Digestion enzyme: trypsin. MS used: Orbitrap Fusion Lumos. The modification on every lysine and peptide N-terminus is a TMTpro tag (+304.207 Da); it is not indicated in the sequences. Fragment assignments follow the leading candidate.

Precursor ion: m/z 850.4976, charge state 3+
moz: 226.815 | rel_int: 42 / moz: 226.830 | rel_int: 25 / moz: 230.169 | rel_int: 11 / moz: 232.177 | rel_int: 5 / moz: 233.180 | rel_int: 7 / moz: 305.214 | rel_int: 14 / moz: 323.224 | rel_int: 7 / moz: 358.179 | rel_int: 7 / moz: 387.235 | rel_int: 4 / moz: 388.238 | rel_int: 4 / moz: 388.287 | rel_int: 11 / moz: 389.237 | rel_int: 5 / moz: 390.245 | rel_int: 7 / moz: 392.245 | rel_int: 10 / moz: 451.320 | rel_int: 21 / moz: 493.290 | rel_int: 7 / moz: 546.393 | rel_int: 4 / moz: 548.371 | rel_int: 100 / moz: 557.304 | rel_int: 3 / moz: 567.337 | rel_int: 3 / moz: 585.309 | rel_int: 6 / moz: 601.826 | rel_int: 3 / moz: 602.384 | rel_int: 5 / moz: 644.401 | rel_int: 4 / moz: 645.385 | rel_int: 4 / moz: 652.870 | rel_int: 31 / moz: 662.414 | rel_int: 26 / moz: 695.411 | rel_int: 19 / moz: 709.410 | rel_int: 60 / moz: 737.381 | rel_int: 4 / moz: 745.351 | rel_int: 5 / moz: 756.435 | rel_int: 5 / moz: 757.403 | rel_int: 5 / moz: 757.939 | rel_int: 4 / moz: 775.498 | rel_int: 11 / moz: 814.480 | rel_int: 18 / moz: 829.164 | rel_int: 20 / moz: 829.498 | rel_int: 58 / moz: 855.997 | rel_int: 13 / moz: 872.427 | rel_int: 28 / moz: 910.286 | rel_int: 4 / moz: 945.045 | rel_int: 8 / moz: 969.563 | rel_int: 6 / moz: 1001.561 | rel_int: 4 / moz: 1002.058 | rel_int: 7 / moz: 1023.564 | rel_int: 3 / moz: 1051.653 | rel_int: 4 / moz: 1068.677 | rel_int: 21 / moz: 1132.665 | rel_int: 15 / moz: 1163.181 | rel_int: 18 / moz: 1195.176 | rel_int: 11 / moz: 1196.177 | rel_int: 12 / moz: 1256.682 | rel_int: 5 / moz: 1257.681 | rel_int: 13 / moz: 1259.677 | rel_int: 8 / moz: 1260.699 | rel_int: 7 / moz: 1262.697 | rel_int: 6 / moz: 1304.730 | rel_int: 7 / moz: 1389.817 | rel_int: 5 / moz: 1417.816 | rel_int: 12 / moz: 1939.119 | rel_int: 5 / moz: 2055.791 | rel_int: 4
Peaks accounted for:
y2	548.37
b7++	709.41
b6++	652.87
b5	872.43
y3	662.41
y7-CH4SO	1068.68
y1	451.32
parent-CH4SO+++	829.16
b9++	814.48
y7	1132.67
cleaved tag	305.21
b7	1417.82
y4	775.50
b1	392.25
b2	493.29
b12++ 13C	1002.06
b6	1304.73
int PLM[+15.9949]	358.18
int PLM[+15.9949]IN	585.31
a7	1389.82
b4	757.40
b8++	757.94
b12++	1001.56
y3-H2O	644.40
int KL	546.39
y3-NH3	645.39
Peptide matches:
  STYTDKLPLM[+15.9949]INPK | confident, 99%
Error: -1.8 ppm; Bonds covered: 12 of 13